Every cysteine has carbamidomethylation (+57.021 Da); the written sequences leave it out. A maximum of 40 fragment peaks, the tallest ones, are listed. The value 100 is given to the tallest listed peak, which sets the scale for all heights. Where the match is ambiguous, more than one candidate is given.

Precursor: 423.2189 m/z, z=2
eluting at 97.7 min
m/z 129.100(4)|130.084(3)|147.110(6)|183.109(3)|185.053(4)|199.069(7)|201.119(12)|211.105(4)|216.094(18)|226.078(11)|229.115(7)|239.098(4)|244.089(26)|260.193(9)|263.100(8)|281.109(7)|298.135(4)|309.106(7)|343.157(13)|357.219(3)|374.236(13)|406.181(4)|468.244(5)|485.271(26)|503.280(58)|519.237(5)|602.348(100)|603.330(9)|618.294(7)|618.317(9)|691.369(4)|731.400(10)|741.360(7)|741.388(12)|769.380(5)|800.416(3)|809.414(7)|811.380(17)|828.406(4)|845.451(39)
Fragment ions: 147.110 = y1, 260.193 = y2, 374.236 = y3, 503.280 = y4, 602.348 = y5, 731.400 = y6, 244.089 = b2, 343.157 = b3, 129.100 = y1-H2O, 130.084 = y1-NH3, 357.219 = y3-NH3, 485.271 = y4-H2O, 226.078 = b2-H2O, 216.094 = a2, 201.119 = internal EV-CO, 211.105 = internal EV-H2O, 229.115 = internal EV
Possible peptides:
- NEVENLK, probability 99%
Modified residues: none; Monoisotopic mass: 844.4290 Da; Share of listed intensity explained: 64%; Cleavages seen: 6 of 6; From protein: Probable transcriptional regulatory protein HP_0162 (HP_0162, O24970); Protein's organism: Helicobacter pylori; Measured neutral mass: 844.423 Da

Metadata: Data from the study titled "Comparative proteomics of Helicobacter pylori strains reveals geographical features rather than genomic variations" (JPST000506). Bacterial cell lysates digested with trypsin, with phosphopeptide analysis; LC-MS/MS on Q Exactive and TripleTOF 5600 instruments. The protease used was trypsin.